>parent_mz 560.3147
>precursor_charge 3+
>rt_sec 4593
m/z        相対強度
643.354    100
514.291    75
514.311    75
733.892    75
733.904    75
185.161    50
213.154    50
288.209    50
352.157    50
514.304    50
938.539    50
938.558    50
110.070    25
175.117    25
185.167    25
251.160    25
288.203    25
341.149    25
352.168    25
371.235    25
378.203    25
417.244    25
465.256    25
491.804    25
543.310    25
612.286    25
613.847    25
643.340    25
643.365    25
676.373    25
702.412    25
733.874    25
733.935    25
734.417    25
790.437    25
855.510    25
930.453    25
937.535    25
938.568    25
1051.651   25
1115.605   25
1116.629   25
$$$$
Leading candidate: VLDVHLM(+15.99)IVEPELR
Reliability: high, 99%
Monoisotopic mass: 1677.9124 Da
Backbone bonds with an ion: 11 of 13
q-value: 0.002
Protein match: Ribulose-phosphate 3-epimerase (CHLRE_12g511900v5, A8IKW6)
Location: 101-114
Organism: Chlamydomonas reinhardtii
Measured neutral mass: 1677.922 Da
Interpreted peaks:
m/z 175.117: y1
m/z 288.203: y2
m/z 417.244: y3
m/z 514.304: y4
m/z 643.340: y5
m/z 855.510: y7
m/z 1115.605: y9
m/z 676.373: y11++
m/z 733.892: y12++
m/z 790.437: y13++
m/z 937.535: b8
m/z 185.167: a2
m/z 110.070: immonium H

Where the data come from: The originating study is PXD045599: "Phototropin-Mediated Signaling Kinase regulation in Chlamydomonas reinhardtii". Sample: Chlamydomonas reinhardtii. Proteins were cut into peptides with trypsin. Instrument = TripleTOF 5600.